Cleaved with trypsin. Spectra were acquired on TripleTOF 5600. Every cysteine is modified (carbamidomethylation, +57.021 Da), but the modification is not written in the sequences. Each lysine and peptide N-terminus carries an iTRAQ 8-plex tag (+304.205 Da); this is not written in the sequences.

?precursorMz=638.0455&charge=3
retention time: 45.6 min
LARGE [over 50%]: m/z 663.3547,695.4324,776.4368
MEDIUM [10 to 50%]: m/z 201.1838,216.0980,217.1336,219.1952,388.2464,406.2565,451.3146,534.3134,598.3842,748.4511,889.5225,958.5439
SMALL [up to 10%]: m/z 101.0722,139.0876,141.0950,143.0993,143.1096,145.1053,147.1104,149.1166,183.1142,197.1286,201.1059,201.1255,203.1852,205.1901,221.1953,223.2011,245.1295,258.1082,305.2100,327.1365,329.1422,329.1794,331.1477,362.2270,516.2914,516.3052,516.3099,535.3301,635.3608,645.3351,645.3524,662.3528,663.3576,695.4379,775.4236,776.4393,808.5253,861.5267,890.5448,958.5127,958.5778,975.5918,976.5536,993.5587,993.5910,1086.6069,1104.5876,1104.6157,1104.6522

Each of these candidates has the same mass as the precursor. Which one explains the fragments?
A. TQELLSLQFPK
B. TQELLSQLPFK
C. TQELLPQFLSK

B. b and y ions matched in the spectrum: 8 for A, 11 for B and 6 for C.

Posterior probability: 99%
Fragment assignments: tag ion (305.21) | int LSQ (329.18) | b1 (406.26) | y1 (451.31) | b2-H2O (516.31) | b2 (534.31) | y2 (598.38) | a3 (635.36) | b3-H2O (645.35) | b3 (663.36) | y3 (695.44) | b4 (776.44) | y4 (808.53) | a5 (861.53) | b5 (889.52) | b6-H2O (958.54) | b6 (976.55) | b7-H2O (1086.61) | b7 (1104.62)